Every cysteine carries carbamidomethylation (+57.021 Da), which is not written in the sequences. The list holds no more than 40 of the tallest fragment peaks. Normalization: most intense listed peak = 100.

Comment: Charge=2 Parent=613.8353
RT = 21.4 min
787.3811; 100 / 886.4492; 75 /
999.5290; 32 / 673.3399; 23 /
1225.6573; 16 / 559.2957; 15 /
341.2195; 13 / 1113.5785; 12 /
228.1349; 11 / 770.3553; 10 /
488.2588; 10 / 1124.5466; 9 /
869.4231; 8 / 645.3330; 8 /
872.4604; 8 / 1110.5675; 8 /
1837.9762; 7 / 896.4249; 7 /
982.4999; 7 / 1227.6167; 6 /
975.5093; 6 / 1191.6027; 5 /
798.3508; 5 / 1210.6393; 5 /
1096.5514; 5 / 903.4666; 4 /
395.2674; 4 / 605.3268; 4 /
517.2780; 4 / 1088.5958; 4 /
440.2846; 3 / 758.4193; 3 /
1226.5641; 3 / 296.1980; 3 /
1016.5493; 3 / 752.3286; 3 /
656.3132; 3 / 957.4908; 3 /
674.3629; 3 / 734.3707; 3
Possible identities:
1. INIVSDPNQAR	probable, 90%
Mods: none
Chemical formula: C51H87N17O18
Calculated mass: 1225.6415 Da
Mass error: +11.9 ppm
Intensity explained: 63%
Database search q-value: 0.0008
Precursor neutral mass: 1225.656 Da
Fragment ions: 228.1349 is b2, 341.2195 is b3, 440.2846 is b4, 488.2588 is y4, 605.3268 is prec-NH3^2, 770.3553 is y7-NH3, 787.3811 is y7, 869.4231 is y8-NH3, 886.4492 is y8, 982.4999 is y9-NH3, 999.5290 is y9, 1096.5514 is y10-NH3, 1113.5785 is y10

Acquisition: The material is from Adineta vaga. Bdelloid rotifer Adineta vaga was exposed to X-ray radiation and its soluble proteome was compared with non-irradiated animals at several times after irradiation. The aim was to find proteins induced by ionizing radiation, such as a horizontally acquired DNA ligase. The sample: material: whole animal soluble protein extract. Enzymatic digestion was performed using trypsin. Analysis was carried out on timsTOF Pro.